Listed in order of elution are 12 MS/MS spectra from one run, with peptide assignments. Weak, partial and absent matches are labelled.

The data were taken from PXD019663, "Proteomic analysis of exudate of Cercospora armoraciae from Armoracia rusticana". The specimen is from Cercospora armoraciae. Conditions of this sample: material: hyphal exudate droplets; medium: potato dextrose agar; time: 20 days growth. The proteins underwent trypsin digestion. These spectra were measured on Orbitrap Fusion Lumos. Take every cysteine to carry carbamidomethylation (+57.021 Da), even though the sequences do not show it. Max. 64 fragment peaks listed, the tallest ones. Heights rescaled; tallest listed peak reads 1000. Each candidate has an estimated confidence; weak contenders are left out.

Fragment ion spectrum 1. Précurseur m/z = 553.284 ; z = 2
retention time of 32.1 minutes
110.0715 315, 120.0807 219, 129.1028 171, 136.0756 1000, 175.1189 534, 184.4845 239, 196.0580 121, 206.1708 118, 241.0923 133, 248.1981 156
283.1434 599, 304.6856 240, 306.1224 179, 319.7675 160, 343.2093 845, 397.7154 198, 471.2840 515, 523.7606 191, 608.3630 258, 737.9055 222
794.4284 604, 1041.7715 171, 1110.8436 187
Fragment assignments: 175.1189 = y1, 343.2093 = y3, 608.3630 = y5, 304.6856 = y5^2, 794.4284 = y7, 397.7154 = y7^2, 283.1434 = a2, 110.0715 = immonium H, 120.0807 = immonium F, 136.0756 = immonium Y
Top candidate: YFGEHKPAR as its M+1 isotope - 98%

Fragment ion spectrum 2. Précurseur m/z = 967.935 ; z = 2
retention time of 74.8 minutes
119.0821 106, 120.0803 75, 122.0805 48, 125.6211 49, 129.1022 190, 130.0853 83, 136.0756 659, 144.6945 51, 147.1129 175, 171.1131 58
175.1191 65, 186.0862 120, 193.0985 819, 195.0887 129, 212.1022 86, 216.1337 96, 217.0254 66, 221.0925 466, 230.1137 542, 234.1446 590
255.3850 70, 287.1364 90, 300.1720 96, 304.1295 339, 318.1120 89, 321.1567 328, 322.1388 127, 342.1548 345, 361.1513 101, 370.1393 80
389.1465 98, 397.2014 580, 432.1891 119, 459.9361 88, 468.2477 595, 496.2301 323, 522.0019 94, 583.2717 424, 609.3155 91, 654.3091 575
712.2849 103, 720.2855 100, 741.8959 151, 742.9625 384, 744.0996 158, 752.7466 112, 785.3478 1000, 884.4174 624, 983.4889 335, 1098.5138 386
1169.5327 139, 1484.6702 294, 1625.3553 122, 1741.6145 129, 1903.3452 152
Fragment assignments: 147.1129 = y1, 234.1446 = y2, 468.2477 = y4, 583.2717 = y5, 654.3091 = y6, 785.3478 = y7, 884.4174 = y8, 983.4889 = y9, 1098.5138 = y10, 1484.6702 = y15, 221.0925 = b2, 322.1388 = b3, 129.1022 = y1-H2O, 130.0853 = y1-NH3, 216.1337 = y2-H2O, 304.1295 = b3-H2O, 432.1891 = b4-H2O, 193.0985 = a2, 186.0862 = int QG, 212.1022 = int TQ-H2O, 230.1137 = int TQ, 287.1364 = int TQG, 318.1120 = int MAD, 389.1465 = int MADA, 136.0756 = immonium Y
Top candidate: GYTQGGSNADVVMADAYSK as its M+1 isotope - 99%

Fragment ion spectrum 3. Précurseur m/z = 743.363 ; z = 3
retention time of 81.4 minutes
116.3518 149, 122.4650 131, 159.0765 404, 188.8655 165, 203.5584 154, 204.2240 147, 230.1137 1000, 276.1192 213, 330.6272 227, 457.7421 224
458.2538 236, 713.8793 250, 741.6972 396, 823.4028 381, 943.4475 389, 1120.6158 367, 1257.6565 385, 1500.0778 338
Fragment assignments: 458.2538 = y3, 823.4028 = y6, 1120.6158 = y9, 1257.6565 = y10, 159.0765 = b2, 230.1137 = b3
Top candidate: TGALGGCSEHHALITTYPWR as its M+1 isotope - 90%

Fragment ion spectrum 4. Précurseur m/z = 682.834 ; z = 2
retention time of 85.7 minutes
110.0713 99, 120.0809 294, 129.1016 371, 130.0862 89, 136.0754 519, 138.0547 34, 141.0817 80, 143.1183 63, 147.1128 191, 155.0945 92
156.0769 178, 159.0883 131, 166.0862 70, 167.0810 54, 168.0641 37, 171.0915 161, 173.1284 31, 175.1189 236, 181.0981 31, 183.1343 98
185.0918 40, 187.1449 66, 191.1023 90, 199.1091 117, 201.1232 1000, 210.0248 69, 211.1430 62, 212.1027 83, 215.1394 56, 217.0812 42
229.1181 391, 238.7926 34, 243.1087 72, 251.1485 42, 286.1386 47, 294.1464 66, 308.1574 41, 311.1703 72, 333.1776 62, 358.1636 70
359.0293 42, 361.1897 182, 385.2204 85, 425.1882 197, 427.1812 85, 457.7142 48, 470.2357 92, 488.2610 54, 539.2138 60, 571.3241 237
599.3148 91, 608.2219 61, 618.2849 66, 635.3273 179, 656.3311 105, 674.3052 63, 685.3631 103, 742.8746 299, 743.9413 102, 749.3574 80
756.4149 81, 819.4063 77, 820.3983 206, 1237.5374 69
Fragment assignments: 147.1128 = y1, 294.1464 = y2, 425.1882 = y3, 635.3273 = y5, 749.3574 = y6, 820.3983 = y7, 229.1181 = b2, 358.1636 = b3, 129.1016 = y1-H2O, 130.0862 = y1-NH3, 361.1897 = y3-CH4SO, 571.3241 = y5-CH4SO, 427.1812 = b4-H2O, 201.1232 = a2
Top candidate: DLESVANPIMM(+15.99)K as its M+1 isotope - 95% / DLESVANPIM(+15.99)MK as its M+1 isotope - 5%
Too few site-determining ions to place the modification firmly.

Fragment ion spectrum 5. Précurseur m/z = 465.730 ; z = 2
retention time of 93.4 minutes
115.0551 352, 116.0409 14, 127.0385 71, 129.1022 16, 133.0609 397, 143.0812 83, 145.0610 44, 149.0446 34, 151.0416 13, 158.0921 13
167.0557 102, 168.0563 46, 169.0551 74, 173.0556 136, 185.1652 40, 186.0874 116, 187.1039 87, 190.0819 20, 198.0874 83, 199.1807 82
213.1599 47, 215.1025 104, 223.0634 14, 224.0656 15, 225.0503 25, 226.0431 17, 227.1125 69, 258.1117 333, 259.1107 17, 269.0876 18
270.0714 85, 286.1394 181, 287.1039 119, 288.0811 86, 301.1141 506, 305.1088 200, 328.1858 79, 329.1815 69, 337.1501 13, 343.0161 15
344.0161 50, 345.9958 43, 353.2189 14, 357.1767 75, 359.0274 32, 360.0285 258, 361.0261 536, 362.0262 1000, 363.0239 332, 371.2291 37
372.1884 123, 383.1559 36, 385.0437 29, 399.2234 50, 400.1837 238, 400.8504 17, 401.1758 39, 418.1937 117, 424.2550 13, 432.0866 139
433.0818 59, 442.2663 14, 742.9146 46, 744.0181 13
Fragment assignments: 305.1088 = y3, 418.1937 = y4, 186.0874 = b2, 301.1141 = b3, 400.1837 = b4, 173.0556 = y2-H2O, 288.0811 = y3-NH3, 158.0921 = a2, 372.1884 = a4, 286.1394 = int ADV, 328.1858 = int DVI, 399.2234 = int ADVI
Top candidate: (+43.01)-AADVIINGD - 85%

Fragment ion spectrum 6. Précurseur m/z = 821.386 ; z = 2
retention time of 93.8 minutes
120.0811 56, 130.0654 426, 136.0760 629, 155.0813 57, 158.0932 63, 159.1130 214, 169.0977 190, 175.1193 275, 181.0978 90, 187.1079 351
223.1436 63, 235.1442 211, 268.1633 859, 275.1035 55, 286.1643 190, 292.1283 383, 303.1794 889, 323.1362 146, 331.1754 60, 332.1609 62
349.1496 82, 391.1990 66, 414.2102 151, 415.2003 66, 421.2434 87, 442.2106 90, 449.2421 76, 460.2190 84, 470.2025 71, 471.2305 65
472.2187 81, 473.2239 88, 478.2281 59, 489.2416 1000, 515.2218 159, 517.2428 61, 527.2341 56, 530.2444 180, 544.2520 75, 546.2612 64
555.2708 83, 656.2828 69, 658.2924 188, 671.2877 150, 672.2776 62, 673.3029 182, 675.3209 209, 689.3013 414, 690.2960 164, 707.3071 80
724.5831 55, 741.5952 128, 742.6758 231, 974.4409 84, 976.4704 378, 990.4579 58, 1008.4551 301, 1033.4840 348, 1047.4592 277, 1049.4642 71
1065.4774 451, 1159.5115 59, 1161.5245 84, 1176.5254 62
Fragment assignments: 175.1193 = y1, 303.1794 = y2, 489.2416 = y4, 675.3209 = y5, 976.4704 = y8, 1033.4840 = y9, 517.2428 = y9^2, 1161.5245 = y10, 478.2281 = b4, 158.0932 = y1-NH3, 414.2102 = y3-H2O, 415.2003 = y3-NH3, 471.2305 = y4-H2O, 472.2187 = y4-NH3, 658.2924 = y5-NH3, 460.2190 = b4-H2O, 349.1496 = int YQG, 391.1990 = int VYQ, 120.0811 = immonium F, 136.0760 = immonium Y
Top candidate: QSVYQGPGFWGEQR as its M+3 isotope - 80% / QSVYQ(+0.98)GPGFWGEQR as its M+2 isotope - 5%
The 1 Da shift has two readings: isotope or deamidation.

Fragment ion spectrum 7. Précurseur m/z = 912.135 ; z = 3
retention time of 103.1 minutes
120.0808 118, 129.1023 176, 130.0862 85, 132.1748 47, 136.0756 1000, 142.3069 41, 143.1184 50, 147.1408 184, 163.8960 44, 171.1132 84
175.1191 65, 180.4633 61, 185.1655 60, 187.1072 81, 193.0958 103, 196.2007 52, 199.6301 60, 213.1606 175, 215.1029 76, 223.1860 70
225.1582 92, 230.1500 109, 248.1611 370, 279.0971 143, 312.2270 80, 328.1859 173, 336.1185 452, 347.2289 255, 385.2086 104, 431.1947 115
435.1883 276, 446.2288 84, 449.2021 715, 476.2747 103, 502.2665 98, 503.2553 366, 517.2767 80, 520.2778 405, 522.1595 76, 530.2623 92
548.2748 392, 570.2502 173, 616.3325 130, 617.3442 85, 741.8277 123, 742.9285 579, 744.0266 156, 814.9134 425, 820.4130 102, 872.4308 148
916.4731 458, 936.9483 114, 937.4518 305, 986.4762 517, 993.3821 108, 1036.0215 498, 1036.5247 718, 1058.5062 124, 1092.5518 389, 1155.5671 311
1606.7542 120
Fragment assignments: 248.1611 = y2, 347.2289 = y3, 476.2747 = y4, 916.4731 = y10, 814.9134 = y17^2, 872.4308 = y18^2, 936.9483 = y19^2, 986.4762 = y20^2, 1036.0215 = y21^2, 1092.5518 = y22^2, 171.1132 = b2, 449.2021 = b4, 548.2748 = b5, 129.1023 = y1-H2O, 130.0862 = y1-NH3, 230.1500 = y2-H2O, 431.1947 = b4-H2O, 530.2623 = b5-H2O, 143.1184 = a2, 520.2778 = a5, 185.1655 = int VL-CO, 187.1072 = int DV-CO, 213.1606 = int VL, 215.1029 = int DV, 279.0971 = int YD, 312.2270 = int VLV, 328.1859 = int DVL, 336.1185 = int GYD, 435.1883 = int GYDV, 136.0756 = immonium Y, 937.4518 = y19^2+i, 1036.5247 = y21^2+i
Top candidate: LGYDVLVVEDGVGDRDIPGASGAEVTK as its M+3 isotope - 90%

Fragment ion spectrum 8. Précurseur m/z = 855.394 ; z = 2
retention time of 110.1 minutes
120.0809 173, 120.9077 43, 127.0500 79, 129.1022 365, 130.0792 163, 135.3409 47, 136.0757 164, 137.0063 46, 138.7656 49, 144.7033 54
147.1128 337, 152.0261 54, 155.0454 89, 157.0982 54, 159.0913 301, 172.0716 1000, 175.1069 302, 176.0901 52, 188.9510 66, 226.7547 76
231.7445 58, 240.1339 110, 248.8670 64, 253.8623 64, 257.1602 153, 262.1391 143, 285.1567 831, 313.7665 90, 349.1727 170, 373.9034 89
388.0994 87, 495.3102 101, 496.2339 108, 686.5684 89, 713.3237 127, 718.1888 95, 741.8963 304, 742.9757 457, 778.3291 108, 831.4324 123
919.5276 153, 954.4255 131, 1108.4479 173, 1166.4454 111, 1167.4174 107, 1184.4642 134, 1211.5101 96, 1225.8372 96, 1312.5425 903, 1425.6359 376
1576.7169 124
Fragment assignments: 147.1128 = y1, 262.1391 = y2, 349.1727 = y3, 496.2339 = y4, 1108.4479 = y9, 1312.5425 = y11, 1425.6359 = y12, 713.3237 = y12^2, 172.0716 = b2, 285.1567 = b3, 954.4255 = b9, 129.1022 = y1-H2O, 155.0454 = b2-NH3, 257.1602 = a3, 120.0809 = immonium F, 136.0757 = immonium Y
Top candidate: GNLLGFSENPYFSDK with a sodium ion in place of a proton (+21.982 Da) (unlocalised) - 90%

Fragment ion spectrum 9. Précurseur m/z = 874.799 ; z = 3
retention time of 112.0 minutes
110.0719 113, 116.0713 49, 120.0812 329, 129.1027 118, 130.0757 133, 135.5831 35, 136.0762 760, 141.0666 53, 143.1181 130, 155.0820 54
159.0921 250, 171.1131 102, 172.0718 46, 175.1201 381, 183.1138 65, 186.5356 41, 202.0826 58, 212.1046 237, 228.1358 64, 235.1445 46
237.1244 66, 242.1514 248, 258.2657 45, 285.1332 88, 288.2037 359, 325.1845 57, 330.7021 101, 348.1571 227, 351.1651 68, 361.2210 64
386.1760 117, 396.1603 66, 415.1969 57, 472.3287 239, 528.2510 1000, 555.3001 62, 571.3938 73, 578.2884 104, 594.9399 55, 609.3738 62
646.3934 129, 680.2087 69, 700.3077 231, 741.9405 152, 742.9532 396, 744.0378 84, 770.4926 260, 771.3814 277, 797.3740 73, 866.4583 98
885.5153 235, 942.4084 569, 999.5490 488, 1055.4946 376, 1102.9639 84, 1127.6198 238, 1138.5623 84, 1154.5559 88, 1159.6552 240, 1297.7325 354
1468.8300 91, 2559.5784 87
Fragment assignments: 175.1201 = y1, 288.2037 = y2, 472.3287 = y4, 571.3938 = y5, 770.4926 = y7, 885.5153 = y8, 999.5490 = y9, 1127.6198 = y10, 1297.7325 = y12, 285.1332 = b2, 700.3077 = b6, 386.1760 = b7^2, 942.4084 = b9, 1055.4946 = b10, 528.2510 = b10^2, 1154.5559 = b11, 143.1181 = int VA-CO, 171.1131 = int VA, 172.0718 = int GN, 228.1358 = int NL, 242.1514 = int LQ, 110.0719 = immonium H, 120.0812 = immonium F
Top candidate: HFETNAAGNLVAVGLQNDQAVAILR as its M+1 isotope - 99%

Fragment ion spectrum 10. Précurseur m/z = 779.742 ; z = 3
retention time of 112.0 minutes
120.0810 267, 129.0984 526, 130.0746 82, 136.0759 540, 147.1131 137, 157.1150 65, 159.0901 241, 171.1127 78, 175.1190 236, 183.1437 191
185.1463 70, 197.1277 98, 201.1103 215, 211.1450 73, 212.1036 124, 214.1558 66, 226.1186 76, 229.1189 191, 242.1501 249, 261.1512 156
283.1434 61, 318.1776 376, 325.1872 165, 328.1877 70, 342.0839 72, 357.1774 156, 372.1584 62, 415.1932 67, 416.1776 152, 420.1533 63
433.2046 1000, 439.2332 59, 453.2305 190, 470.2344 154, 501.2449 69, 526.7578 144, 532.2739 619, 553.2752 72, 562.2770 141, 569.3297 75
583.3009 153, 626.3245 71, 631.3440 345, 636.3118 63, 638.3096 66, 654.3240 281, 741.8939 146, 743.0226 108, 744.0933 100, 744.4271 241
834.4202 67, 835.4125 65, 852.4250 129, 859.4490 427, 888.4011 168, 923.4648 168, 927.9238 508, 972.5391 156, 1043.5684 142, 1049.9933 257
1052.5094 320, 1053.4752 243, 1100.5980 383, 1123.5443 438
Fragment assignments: 147.1131 = y1, 318.1776 = y3, 433.2046 = y4, 532.2739 = y5, 631.3440 = y6, 744.4271 = y7, 859.4490 = y8, 972.5391 = y9, 1043.5684 = y10, 1100.5980 = y11, 439.2332 = b3, 654.3240 = b6, 852.4250 = b8, 923.4648 = b9, 1052.5094 = b10, 526.7578 = b10^2, 1123.5443 = b11, 562.2770 = b11^2, 415.1932 = y4-H2O, 416.1776 = y4-NH3, 283.1434 = b5-H2O^2, 636.3118 = b6-H2O, 834.4202 = b8-H2O, 453.2305 = b9-H2O^2, 553.2752 = b11-H2O^2, 171.1127 = int IG, 229.1189 = int LD, 242.1501 = int AIG, 328.1877 = int DIV, 357.1774 = int SAPT, 120.0810 = immonium F, 136.0759 = immonium Y
Top candidate: KYFGSAPTAEAIGALDIVVN(+0.98)GNK as its M+1 isotope - 85%

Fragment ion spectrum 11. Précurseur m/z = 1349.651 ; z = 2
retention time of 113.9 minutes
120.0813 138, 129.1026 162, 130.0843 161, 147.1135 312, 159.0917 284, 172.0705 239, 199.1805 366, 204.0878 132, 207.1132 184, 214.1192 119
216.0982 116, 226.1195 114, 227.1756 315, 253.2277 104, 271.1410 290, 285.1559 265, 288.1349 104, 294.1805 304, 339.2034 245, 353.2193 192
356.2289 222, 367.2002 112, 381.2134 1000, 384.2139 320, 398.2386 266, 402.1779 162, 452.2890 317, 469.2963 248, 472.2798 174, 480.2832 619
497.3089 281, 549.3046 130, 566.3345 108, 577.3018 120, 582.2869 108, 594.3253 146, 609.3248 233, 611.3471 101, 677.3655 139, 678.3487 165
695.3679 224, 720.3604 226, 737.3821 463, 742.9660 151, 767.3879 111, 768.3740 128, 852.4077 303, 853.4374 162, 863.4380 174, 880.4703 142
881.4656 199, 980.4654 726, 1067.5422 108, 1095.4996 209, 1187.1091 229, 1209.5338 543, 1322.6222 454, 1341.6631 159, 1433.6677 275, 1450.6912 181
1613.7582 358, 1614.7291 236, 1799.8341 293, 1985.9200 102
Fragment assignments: 147.1135 = y1, 294.1805 = y2, 381.2134 = y3, 480.2832 = y4, 609.3248 = y5, 737.3821 = y6, 852.4077 = y7, 980.4654 = y9, 1095.4996 = y10, 1209.5338 = y11, 1322.6222 = y12, 1450.6912 = y13, 1613.7582 = y14, 1799.8341 = y15, 1985.9200 = y16, 227.1756 = b2, 398.2386 = b4, 497.3089 = b5, 611.3471 = b6, 129.1026 = y1-H2O, 130.0843 = y1-NH3, 720.3604 = y6-NH3, 1433.6677 = y13-NH3, 594.3253 = b6-NH3, 695.3679 = b7-NH3, 880.4703 = b8-H2O, 881.4656 = b8-NH3, 1067.5422 = b9-NH3, 199.1805 = a2, 172.0705 = int GN, 214.1192 = int NV, 216.0982 = int NT, 271.1410 = int GNV, 285.1559 = int LGN, 288.1349 = int TW, 402.1779 = int NTW, 120.0813 = immonium F, 159.0917 = immonium W
Top candidate: LLGNVNTWWYQLNDGADQEVSFK as its M+1 isotope - 99%

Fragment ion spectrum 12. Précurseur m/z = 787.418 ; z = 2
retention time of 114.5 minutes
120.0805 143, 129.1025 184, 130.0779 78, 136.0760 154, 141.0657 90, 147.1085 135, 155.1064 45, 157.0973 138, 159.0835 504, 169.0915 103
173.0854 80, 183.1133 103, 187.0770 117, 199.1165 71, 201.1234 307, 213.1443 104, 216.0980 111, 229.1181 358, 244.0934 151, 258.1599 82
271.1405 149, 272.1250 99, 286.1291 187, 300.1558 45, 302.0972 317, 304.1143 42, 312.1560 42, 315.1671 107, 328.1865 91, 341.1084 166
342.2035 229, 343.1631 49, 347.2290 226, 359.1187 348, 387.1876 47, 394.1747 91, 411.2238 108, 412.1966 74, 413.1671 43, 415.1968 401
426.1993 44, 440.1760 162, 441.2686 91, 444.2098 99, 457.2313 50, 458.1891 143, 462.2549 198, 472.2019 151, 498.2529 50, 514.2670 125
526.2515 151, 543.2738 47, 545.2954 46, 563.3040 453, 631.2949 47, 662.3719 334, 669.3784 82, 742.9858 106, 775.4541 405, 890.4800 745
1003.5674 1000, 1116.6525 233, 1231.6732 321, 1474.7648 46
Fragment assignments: 347.2290 = y3, 462.2549 = y4, 563.3040 = y5, 662.3719 = y6, 775.4541 = y7, 890.4800 = y8, 1003.5674 = y9, 1116.6525 = y10, 1231.6732 = y11, 1474.7648 = y14, 157.0973 = b2, 272.1250 = b3, 343.1631 = b4, 458.1891 = b5, 545.2954 = y5-H2O, 440.1760 = b5-H2O, 129.1025 = a2, 315.1671 = a4, 183.1133 = int VT-H2O, 201.1234 = int VT, 229.1181 = int DI, 244.0934 = int GN(+0.98)A, 300.1558 = int ADI, 302.0972 = int N(+0.98)AD, 304.1143 = int TDS, 328.1865 = int DLV, 342.2035 = int DII, 359.1187 = int GN(+0.98)AD, 441.2686 = int IDLV, 457.2313 = int DIID
Top candidate: VGN(+0.98)ADIIDLVTDSIK - 95%